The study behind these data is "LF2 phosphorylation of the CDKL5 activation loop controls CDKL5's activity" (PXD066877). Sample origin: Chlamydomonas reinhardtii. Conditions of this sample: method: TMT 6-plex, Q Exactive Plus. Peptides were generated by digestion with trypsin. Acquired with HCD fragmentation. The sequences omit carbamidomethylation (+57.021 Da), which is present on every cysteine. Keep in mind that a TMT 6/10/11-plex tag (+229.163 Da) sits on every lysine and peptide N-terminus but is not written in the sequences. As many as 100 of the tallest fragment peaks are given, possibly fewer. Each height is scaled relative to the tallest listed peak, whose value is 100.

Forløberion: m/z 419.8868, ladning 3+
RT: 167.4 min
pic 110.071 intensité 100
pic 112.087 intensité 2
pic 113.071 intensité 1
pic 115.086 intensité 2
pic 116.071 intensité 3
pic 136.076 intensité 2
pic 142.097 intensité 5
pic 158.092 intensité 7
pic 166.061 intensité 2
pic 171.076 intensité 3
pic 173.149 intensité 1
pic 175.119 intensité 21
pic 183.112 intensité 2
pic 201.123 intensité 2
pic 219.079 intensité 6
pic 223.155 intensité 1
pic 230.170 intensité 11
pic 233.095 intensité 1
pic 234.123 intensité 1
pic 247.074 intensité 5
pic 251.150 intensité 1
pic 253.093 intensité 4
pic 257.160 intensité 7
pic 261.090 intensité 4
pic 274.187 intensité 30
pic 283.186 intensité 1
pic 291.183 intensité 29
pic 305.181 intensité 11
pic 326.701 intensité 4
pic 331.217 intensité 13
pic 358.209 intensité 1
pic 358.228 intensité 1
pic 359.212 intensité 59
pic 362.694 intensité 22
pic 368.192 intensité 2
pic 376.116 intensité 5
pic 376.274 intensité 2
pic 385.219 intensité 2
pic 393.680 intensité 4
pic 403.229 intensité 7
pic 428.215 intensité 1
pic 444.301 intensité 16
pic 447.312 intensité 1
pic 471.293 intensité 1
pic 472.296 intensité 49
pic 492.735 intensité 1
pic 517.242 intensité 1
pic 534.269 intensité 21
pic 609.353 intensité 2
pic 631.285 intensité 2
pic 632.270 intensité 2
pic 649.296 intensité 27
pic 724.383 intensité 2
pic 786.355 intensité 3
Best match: ELHDMEVR
Confidence in the match: confident
Not ruled out: none found
Elemental formula: C50[13C]4H89N14[15N]O17S | Theoretical neutral mass: 1256.6386 Da | Error: -0.0 ppm | Backbone bonds with an ion: 7 of 7
Fragment ions: y_1+ at 175.12; y_2+ at 274.19; y_3+ at 403.23; y_4+ at 534.27; y_5+ at 649.30; y_6+ at 786.36; y_6++ at 393.68; b_1+ at 359.21; b_2+ at 472.30; b_3+ at 609.35; b_3++ at 305.18; b_4+ at 724.38; b_4++ at 362.69; b_5++ at 428.22; b_6++ at 492.74; y_1-NH3+ at 158.09; y_2-NH3+ at 257.16; y_3-H2O+ at 385.22; y_4-NH3+ at 517.24; y_5-H2O+ at 631.29; y_5-NH3+ at 632.27; a_1+ at 331.22; a_2+ at 444.30; internal-DM-CO at 219.08; internal-LH-CO at 223.16; internal-ME-CO at 233.10; internal-DM at 247.07; internal-LH at 251.15; internal-HD at 253.09; internal-ME at 261.09; internal-DME at 376.12; imm(H) at 110.07; imm(R-NH3) at 112.09; tag ion at 230.17